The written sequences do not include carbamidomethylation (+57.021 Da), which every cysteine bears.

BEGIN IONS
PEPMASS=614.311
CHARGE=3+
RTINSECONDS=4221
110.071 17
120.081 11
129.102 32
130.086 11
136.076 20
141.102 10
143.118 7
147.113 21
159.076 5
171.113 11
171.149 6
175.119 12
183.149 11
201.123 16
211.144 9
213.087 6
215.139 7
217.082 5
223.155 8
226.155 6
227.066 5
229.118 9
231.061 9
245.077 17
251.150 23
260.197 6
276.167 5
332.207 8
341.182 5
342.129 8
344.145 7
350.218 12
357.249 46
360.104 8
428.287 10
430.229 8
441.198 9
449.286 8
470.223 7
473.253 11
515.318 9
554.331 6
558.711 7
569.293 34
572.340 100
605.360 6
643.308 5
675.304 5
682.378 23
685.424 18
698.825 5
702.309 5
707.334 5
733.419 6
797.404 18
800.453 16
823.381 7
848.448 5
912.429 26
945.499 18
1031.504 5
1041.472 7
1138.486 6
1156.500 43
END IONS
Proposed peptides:
* KPDEVLDDEDIGSAPLK (99%)
Molecular formula: C79H129N19O31 | Share of listed intensity explained: 71% | Cleavages seen: 15 of 16 | Neutral mass: 1839.911 Da | Order not shown by the fragments: K1-P2
Annotation:
147.113 y1
260.197 y2
357.249 y3
428.287 y4
515.318 y5
572.340 y6
685.424 y7
800.453 y8
226.155 b2
341.182 b3
470.223 b4
569.293 b5
682.378 b6
797.404 b7
912.429 b8
1041.472 b9
1156.500 b10
129.102 y1-H2O
130.086 y1-NH3
554.331 y6-H2O
1138.486 b10-H2O
143.118 int(IG-CO)
159.076 int(SA)
171.113 int(IG)
183.149 int(PL-CO)
201.123 int(EV-CO)
211.144 int(PL)
213.087 int(PD)
217.082 int(DE-CO)
227.066 int(DE-H2O)
229.118 int(EV)
231.061 int(DD)
245.077 int(DE)
342.129 int(PDE)
344.145 int(DEV)
360.104 int(DDE)
441.198 int(PDEV)

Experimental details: The sample was sourced from Bos taurus. Sample conditions: material: rod outer segment membranes. Protease: trypsin. Instrument: Orbitrap Exploris 480; fragmentation: HCD.